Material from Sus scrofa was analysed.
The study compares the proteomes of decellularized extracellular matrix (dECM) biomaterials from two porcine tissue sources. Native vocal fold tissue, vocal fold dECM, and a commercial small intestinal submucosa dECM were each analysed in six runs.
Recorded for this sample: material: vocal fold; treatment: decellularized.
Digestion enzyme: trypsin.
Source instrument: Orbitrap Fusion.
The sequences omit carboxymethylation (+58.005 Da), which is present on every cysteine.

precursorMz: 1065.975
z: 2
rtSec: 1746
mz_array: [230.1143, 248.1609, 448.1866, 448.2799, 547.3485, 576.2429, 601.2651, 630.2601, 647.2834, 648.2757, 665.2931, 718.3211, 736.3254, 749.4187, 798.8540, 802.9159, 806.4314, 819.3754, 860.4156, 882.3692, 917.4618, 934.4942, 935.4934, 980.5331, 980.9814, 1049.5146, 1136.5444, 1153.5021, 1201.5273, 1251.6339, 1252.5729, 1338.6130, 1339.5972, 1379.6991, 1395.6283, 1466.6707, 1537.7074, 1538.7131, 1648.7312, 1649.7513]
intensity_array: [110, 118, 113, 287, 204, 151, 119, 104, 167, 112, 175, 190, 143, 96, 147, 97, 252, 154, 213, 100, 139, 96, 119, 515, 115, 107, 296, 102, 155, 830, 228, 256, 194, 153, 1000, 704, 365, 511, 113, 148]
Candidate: GGSYTQAAGSDSDQGSDVSLTK - 99%
Mods: none; Backbone bonds with an ion: 12 of 21; Observed mass: 2129.935 Da; Order not shown by the fragments: G1-Q6, S10-D11, S16-D17, S19-L20, T21-K22
Peak annotations: 248.1609 y2 | 448.2799 y4 | 547.3485 y5 | 749.4187 y7 | 806.4314 y8 | 934.4942 y9 | 1049.5146 y10 | 1136.5444 y11 | 1338.6130 y13 | 1395.6283 y14 | 1466.6707 y15 | 1537.7074 y16 | 665.2931 b7 | 736.3254 b8 | 917.4618 y9-NH3 | 1648.7312 y17-NH3 | 448.1866 b5-H2O | 576.2429 b6-H2O | 647.2834 b7-H2O | 648.2757 b7-NH3 | 718.3211 b8-H2O | 230.1143 int TQ | 1538.7131 y16 M+1